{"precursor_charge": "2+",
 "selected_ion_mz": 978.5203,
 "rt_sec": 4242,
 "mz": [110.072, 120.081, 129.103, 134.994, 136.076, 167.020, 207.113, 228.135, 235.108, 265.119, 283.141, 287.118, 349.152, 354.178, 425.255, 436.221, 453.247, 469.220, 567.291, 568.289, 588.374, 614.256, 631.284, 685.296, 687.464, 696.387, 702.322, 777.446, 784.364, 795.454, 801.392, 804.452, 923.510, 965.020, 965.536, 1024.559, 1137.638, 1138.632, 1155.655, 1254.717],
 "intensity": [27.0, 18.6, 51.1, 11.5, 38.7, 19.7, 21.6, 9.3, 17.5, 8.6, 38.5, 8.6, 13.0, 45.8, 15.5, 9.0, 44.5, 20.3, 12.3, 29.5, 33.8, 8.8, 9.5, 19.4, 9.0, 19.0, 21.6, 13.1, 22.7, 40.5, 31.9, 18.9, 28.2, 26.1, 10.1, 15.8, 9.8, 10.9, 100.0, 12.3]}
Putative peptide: AYNPGQAVPWNAVKVQTL
Est. probability: 0.90
Modified residues: none | Chemical formula: C90H138N24O25 | Calculated mass: 1955.0265 Da | Matched intensity: 65% | Bonds covered: 6 of 17 | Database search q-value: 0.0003 | Source protein: Cell cycle and apoptosis regulator protein 2 (CCAR2, Q8N163) | Organism: Homo sapiens | Neutral mass: 1955.026 Da | Order taken from the database: A1-Y2, P4-Q6, P9-V13, K14-L18
Ion assignments:
mz,ion
136.076,imm(Y)
207.113,a2
228.135,int(VQ)
235.108,b2
283.141,int(PGQ)
349.152,b3
354.178,int(PGQA)
453.247,int(PGQAV)
469.220,int(PWNA)
568.289,int(PWNAV)
588.374,y5
614.256,b6-17
631.284,b6
685.296,b7-17
696.387,int(PWNAVK)
702.322,b7
784.364,b8-17
801.392,b8
804.452,y15^2
1137.638,y10-18
1138.632,y10-17
1155.655,y10
1254.717,y11

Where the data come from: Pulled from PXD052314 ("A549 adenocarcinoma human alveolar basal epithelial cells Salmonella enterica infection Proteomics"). Organisms in this study: Escherichia coli and Homo sapiens. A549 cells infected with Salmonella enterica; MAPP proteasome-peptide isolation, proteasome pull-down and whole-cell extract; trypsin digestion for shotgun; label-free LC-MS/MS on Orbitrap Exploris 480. Sample details: strain: A549; material: cells. Protease treatment was omitted before the peptides were measured. Instrument and fragmentation method: Orbitrap Exploris 480, HCD.